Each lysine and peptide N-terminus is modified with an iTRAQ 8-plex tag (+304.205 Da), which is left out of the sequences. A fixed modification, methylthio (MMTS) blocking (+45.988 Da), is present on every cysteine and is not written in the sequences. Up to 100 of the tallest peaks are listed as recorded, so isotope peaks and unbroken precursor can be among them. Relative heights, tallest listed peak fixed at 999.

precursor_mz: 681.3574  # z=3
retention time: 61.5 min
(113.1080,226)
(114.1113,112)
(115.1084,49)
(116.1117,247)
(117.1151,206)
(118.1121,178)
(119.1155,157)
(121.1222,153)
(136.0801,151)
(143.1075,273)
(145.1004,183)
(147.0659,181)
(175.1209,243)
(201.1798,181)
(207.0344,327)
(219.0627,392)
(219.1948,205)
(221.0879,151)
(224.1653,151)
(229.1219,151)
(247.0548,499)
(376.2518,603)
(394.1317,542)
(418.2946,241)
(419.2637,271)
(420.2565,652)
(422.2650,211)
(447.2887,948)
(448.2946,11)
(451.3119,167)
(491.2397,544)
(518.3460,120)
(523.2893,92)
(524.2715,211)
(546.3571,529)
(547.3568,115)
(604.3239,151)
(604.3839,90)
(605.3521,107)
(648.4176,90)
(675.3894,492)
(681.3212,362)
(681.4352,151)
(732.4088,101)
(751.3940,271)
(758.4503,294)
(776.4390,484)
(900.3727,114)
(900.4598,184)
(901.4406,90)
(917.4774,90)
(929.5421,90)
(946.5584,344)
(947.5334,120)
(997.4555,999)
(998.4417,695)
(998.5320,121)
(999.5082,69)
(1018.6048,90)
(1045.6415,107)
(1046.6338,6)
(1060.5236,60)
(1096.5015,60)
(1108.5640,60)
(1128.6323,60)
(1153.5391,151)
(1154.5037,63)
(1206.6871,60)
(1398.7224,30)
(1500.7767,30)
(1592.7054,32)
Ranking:
  AAVETLGVPCFLGGMAR	0.99
Share of listed intensity explained: 49%
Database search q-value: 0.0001
Protein: 2-hydroxyacyl-CoA lyase 2 (ILVBL, A1L0T0)
Protein positions: 306-322
Species: Homo sapiens
Peak labels:
tag reporter	113.1080
tag reporter	114.1113
tag reporter	115.1084
tag reporter	116.1117
tag reporter	117.1151
tag reporter	118.1121
tag reporter	119.1155
tag reporter	121.1222
y1	175.1209
b1	376.2518
b2	447.2887
b2 13C	448.2946
y5	491.2397
b3	546.3571
b3 13C	547.3568
y6	604.3239
b4	675.3894
y7	751.3940
b5-H2O	758.4503
b5	776.4390
y8	900.3727
b7	946.5584
y9	997.4555
b8	1045.6415
y10	1096.5015
y11	1153.5391

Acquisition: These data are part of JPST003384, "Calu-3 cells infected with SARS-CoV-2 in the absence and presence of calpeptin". Source organism: Homo sapiens. The sample: strain: Calu-3; material: cells. Digestion of the proteins employed trypsin. Measurements were performed with TripleTOF 5600 as the instrument.